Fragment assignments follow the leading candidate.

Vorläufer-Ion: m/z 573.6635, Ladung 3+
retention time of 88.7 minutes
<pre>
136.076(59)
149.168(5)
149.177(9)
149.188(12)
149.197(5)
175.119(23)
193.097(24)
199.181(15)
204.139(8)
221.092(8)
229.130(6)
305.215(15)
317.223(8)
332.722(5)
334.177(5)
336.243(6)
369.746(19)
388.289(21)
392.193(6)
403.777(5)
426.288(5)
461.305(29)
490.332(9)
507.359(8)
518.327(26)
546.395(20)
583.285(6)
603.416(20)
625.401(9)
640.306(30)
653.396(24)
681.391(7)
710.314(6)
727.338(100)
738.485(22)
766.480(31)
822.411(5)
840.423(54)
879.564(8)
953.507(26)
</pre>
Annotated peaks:
imm. Y	136.076
y1	175.119
int GY-28	193.097
int GY	221.092
y2-17	229.130
tag ion	305.215
int GYL	334.177
y3-17	392.193
int K(tmtpro)G	490.332
b2	546.395
y5	583.285
b3	603.416
y6	640.306
int K(tmtpro)GY	653.396
y7-17	710.314
y7	727.338
a4	738.485
b4	766.480
y8-18	822.411
y8	840.423
b5	879.564
y9	953.507
Best hit: LK(tmtpro)GYLISGSSYAR (confidence 0.99)
Monoisotopic mass: 1717.9688 Da
Error: -0.1 ppm
Matched intensity: 71%
Protein: Cullin-associated NEDD8-dissociated protein 1 (Cand1, Q6ZQ38)
Location: 970-982
Stretches of unproven order: L1-K2, S9-A12

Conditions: The biological material was derived from Mus musculus. Sample details: strain: Ts65Dn x B6C3F1 offspring; material: cerebral cortex synaptic fraction; extract: Triton-insoluble synaptic fraction. The proteins were cleaved with trypsin. MS/MS acquired on Orbitrap Fusion.